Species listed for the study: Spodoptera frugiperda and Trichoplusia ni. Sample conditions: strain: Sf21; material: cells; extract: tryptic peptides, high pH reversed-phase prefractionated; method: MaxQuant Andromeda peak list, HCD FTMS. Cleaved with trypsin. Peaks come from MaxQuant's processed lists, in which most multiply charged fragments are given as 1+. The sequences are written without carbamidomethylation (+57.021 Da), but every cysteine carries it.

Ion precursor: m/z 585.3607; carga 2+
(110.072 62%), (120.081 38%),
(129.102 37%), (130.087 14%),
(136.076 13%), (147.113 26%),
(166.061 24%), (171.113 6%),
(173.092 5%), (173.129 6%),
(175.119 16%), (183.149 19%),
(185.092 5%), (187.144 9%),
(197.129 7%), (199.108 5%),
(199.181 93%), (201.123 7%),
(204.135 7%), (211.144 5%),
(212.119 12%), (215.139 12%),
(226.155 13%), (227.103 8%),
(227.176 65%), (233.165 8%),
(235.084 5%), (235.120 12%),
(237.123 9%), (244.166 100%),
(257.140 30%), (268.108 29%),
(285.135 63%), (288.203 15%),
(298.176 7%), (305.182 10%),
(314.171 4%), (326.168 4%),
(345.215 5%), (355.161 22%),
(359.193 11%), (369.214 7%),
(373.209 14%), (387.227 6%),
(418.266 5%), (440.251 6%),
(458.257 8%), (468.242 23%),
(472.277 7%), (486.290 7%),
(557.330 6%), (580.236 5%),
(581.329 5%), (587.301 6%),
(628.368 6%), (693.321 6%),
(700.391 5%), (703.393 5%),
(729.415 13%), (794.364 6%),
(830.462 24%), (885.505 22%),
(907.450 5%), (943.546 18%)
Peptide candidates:
1. ILITTAVVDPK (low, 50%)
2. LIITTAVVDPK (low, 50%)
Measured neutral mass: 1168.707 Da
Peak annotations, assuming the first: y1-H2O (129.102) | y1-NH3 (130.087) | y1 (147.113) | a2 (199.181) | y2-H2O (226.155) | b2 (227.176) | y2 (244.166) | int VVD (314.171) | y3 (359.193) | int TTAV (373.209) | int ITTA (387.227) | y4-H2O (440.251) | y4 (458.257) | y9++ (472.277) | y5 (557.330) | y6 (628.368) | y7 (729.415) | y8 (830.462) | y9 (943.546)